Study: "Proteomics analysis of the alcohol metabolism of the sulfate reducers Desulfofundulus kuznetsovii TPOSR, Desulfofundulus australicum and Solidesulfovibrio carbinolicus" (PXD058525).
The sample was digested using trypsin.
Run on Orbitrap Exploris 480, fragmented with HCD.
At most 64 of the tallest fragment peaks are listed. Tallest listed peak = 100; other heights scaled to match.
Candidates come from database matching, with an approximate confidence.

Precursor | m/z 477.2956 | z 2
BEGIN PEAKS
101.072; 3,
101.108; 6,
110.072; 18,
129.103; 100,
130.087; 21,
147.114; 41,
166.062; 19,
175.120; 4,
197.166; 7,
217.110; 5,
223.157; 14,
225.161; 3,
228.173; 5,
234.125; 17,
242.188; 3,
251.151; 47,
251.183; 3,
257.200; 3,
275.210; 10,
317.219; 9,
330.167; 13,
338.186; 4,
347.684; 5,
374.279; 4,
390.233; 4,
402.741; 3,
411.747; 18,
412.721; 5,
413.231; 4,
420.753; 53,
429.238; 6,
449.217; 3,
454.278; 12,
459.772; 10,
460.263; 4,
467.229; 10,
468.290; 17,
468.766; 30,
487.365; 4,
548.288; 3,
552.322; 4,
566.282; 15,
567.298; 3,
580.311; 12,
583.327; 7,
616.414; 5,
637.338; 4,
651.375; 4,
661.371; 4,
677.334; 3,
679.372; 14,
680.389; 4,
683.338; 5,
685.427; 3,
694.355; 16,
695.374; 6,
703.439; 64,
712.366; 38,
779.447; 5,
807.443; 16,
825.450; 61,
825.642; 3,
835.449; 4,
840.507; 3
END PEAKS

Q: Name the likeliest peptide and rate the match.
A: LHSELVKK
How sure: 99%

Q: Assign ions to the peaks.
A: y1 +K (147.114); y2 +K (275.210); y3 +V (374.279); y4 +L (487.365); y5 +E (616.414); y6 +S (703.439); y7 +H (840.507); y7++ (420.753); b2 +LH (251.151); b3 +S (338.186); b4 +E (467.229); b5 +L (580.311); b6 +V (679.372); y1-H2O (129.103); y1-NH3 (130.087); y2-H2O (257.200); y6-H2O (685.427); y7-H2O++ (411.747); b4-H2O (449.217); b6-H2O (661.371); a2 (223.157); a5 (552.322); prec-H2O++ (468.290); int. VK (228.173); int. SEL (330.167); int. SELV (429.238); immonium K (101.108); immonium H (110.072)

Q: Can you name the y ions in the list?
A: y1, y2, y3, y4, y5, y6 and y7.

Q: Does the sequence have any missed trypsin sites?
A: 1 altogether: after K7.

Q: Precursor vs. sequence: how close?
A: Theory gives m/z 477.2926; the error is then +6.4 ppm.

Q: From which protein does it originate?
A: Alpha-1,4 glucan phosphorylase (C3Y92_18205, A0A4P6HP61, Solidesulfovibrio carbinolicus), residues 444 to 451.